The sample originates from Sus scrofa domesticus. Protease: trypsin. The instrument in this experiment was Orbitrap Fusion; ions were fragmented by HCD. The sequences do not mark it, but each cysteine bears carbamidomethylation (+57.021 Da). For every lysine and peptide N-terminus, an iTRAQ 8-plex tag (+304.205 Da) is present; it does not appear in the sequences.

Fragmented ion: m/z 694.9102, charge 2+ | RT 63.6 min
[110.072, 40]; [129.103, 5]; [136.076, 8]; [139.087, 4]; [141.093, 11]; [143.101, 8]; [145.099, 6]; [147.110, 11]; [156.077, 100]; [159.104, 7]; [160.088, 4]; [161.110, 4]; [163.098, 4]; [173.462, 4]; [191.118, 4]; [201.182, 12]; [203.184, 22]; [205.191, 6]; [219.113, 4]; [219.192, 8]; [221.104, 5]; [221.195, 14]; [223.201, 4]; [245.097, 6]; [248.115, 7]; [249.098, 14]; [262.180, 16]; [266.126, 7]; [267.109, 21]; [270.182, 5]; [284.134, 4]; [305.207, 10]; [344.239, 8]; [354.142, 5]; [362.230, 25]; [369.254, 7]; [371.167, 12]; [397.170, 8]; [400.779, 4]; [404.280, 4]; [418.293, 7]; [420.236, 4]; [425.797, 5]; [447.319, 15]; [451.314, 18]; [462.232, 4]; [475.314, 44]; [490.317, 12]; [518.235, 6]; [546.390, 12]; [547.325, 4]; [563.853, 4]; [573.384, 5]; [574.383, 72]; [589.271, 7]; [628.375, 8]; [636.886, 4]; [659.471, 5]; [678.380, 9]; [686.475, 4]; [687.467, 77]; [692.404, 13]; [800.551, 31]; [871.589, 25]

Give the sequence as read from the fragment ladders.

The precursor m/z of 694.9102 at charge 2+ translates to a neutral mass of 1387.806 Da.

y ladder from the C-terminus, baseline water + proton = 19.018:
y1 156.077: +137.059 = H
y2 284.134: +128.057 = Q
y3 371.167: +87.033 = S
y4 518.235: +147.068 = F
y5 589.271: +71.036 = A
From: last y ion; to: whole peptide (MH+); difference: 799.54 = a gap of unknown composition

b series, reading in from the N-terminus, initial value a proton (1.007):
b1 362.230: +361.223 = G with the terminal +304.21
b2 475.314: +113.084 = L/I
b3 574.383: +99.069 = V
b4 687.467: +113.084 = L/I
b5 800.551: +113.084 = L/I
b6 871.589: +71.038 = A

Match = GLVLIAFSQH, mass (calc.) = 1387.813 Da. The masses do not tell L from I, so that choice is not read from the ladders.

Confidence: 99%
Ion assignments: 110.07 [imm(H)], 156.08 [y_1], 191.12 [int. AF-28], 219.11 [int. AF], 266.13 [y_2-18], 267.11 [y_2-17], 284.13 [y_2], 354.14 [y_3-17], 362.23 [b_1], 371.17 [y_3], 447.32 [a_2], 475.31 [b_2], 518.24 [y_4], 546.39 [a_3], 574.38 [b_3], 589.27 [y_5], 659.47 [a_4], 687.47 [b_4], 800.55 [b_5], 871.59 [b_6]